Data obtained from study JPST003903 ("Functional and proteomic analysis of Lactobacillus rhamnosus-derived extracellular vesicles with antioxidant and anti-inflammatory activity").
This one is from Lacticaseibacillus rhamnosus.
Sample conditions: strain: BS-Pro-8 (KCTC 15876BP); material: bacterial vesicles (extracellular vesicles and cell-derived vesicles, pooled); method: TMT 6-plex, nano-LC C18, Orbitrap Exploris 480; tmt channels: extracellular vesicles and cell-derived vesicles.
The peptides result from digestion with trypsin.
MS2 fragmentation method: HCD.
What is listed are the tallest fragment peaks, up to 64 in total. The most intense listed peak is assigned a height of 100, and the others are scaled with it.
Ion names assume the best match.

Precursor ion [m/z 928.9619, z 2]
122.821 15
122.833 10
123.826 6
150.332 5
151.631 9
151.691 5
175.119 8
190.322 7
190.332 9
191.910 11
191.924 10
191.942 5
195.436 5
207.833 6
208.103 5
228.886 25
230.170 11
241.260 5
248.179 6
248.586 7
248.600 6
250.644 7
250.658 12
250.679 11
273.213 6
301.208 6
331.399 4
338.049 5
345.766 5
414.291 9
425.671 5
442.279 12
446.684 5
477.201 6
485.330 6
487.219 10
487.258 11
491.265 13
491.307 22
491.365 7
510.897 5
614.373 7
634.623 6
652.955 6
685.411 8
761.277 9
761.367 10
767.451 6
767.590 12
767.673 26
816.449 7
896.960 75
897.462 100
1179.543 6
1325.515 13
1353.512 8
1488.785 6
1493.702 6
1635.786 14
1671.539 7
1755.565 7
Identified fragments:
175.12  y1
230.17  cleaved tag
273.21  a1
301.21  b1
414.29  b2
442.28  y4-CH4SO
485.33  b3
614.37  b4
685.41  b5
816.45  b6
896.96  precursor-CH4SO²⁺
897.46  precursor-CH4SO²⁺ isotope
1179.54  y11-CH4SO
Candidates, best first:
1. [TMT6plex]-ALAEAMFGSEDAM[Oxidation]IR (confidence 0.80)
2. [TMT6plex]-ALAEAM[Oxidation]FGSEDAMIR (confidence 0.05)
The peaks do not settle the modification site.
Measured neutral mass: 1855.909 Da